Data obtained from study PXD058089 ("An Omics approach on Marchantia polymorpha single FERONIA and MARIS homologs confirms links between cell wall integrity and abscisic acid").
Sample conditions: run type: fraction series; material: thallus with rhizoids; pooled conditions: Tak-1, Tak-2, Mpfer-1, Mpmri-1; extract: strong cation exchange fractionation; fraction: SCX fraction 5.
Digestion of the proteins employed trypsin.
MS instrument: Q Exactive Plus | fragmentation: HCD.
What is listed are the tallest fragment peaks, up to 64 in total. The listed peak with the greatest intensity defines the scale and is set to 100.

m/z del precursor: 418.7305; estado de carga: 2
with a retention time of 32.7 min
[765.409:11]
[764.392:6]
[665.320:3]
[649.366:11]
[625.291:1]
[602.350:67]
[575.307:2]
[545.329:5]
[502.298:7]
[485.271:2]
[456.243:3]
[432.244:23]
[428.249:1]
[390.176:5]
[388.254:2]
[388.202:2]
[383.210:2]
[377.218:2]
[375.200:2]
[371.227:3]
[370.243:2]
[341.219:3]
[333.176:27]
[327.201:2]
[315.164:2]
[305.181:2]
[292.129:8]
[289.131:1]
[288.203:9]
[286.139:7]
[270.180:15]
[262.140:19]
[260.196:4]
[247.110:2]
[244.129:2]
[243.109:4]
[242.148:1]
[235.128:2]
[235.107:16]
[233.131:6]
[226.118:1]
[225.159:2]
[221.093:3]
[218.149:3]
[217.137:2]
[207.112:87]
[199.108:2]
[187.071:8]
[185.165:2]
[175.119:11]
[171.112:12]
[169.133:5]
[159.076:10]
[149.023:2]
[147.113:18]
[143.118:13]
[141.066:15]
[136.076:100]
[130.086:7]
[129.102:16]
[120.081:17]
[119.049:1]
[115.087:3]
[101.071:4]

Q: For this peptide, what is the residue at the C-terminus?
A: It is lysine (K).

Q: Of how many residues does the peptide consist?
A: Peptide length = 8 residues.

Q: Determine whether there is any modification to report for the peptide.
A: No, none.

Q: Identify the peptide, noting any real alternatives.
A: AYGIVADK [0.99]

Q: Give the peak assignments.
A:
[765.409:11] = y(7)
[764.392:6] = unassigned
[665.320:3] = unassigned
[649.366:11] = unassigned
[625.291:1] = unassigned
[602.350:67] = y(6)
[575.307:2] = unassigned
[545.329:5] = y(5)
[502.298:7] = unassigned
[485.271:2] = unassigned
[456.243:3] = unassigned
[432.244:23] = y(4)
[428.249:1] = unassigned
[390.176:5] = unassigned
[388.254:2] = unassigned
[388.202:2] = unassigned
[383.210:2] = y(7)++
[377.218:2] = unassigned
[375.200:2] = unassigned
[371.227:3] = unassigned
[370.243:2] = unassigned
[341.219:3] = internal-GIVA
[333.176:27] = y(3)
[327.201:2] = unassigned
[315.164:2] = y(3)-H2O
[305.181:2] = unassigned
[292.129:8] = b(3)
[289.131:1] = unassigned
[288.203:9] = unassigned
[286.139:7] = internal-VAD
[270.180:15] = internal-GIV
[262.140:19] = y(2)
[260.196:4] = unassigned
[247.110:2] = unassigned
[244.129:2] = y(2)-H2O
[243.109:4] = unassigned
[242.148:1] = unassigned
[235.128:2] = unassigned
[235.107:16] = b(2)
[233.131:6] = unassigned
[226.118:1] = unassigned
[225.159:2] = unassigned
[221.093:3] = internal-YG
[218.149:3] = unassigned
[217.137:2] = unassigned
[207.112:87] = a(2)
[199.108:2] = unassigned
[187.071:8] = internal-AD
[185.165:2] = unassigned
[175.119:11] = unassigned
[171.112:12] = internal-GI
[169.133:5] = unassigned
[159.076:10] = internal-AD-CO
[149.023:2] = unassigned
[147.113:18] = y(1)
[143.118:13] = internal-GI-CO
[141.066:15] = unassigned
[136.076:100] = imm(Y)
[130.086:7] = y(1)-NH3
[129.102:16] = y(1)-H2O
[120.081:17] = unassigned
[119.049:1] = unassigned
[115.087:3] = unassigned
[101.071:4] = unassigned

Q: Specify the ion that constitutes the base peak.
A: m/z 136.076 is imm(Y): the immonium ion of tyrosine.